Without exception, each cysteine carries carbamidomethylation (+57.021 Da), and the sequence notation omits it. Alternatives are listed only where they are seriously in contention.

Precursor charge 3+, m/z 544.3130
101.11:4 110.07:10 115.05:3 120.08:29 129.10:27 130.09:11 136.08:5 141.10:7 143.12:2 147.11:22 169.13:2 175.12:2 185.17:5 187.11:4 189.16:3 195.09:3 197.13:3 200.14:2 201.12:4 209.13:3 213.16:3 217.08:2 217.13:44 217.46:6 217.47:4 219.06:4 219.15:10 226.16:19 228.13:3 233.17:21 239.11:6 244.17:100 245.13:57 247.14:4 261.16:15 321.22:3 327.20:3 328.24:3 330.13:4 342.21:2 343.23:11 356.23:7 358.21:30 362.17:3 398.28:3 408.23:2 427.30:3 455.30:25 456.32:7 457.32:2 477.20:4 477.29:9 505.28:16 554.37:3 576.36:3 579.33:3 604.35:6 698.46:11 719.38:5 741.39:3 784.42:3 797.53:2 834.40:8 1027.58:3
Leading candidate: PFIFVDDVK[+114.0429]LVPK
Estimated confidence: 99%
Not ruled out: nothing close
PTMs: a diglycine remnant of ubiquitin on K9
Formula: C79H123N17O20
Mass error: +2.5 ppm
Source protein: Secernin-1 (SCRN1, Q12765)
Matched peaks: 101.11: immonium K | 120.08: immonium F | 129.10: y(1)-H2O | 130.09: y(1)-NH3 | 147.11: y(1) | 169.13: VP-CO internal | 185.17: LV-CO internal | 197.13: VP internal | 213.16: LV internal | 217.13: a(2) | 219.15: FV-CO internal | 226.16: y(2)-H2O | 233.17: FI-CO internal | 244.17: y(2) | 245.13: b(2) | 247.14: FV internal | 261.16: FI internal | 328.24: K[+114.0429]L-CO internal | 330.13: VDD internal | 342.21: VK[+114.0429] internal | 343.23: y(3) | 356.23: K[+114.0429]L internal | 358.21: b(3) | 362.17: FVD internal | 408.23: FIF internal | 455.30: VK[+114.0429]L internal | 456.32: y(4) | 477.20: FVDD internal | 477.29: a(4) | 505.28: b(4) | 554.37: VK[+114.0429]LV internal | 576.36: a(5) | 604.35: b(5) | 698.46: y(5) | 719.38: b(6) | 797.53: y(6) | 834.40: b(7) | 1027.58: y(8)

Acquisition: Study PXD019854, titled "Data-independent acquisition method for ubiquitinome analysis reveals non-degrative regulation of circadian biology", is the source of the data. The sample comes from Homo sapiens. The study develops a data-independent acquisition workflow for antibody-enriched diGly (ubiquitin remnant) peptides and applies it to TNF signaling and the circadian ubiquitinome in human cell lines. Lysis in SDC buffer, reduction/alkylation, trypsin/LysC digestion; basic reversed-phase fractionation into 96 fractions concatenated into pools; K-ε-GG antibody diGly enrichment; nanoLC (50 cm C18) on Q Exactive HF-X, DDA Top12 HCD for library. The sample: strain: U2OS; material: cells; treatment: MG132 (proteasome inhibitor); dose: 10 µM; time: 4 h; medium: DMEM with 10% fetal bovine serum; extract: diGly (K-ε-GG) antibody enrichment; fraction: pool P1. The proteins were cleaved with trypsin. Fragmentation by HCD.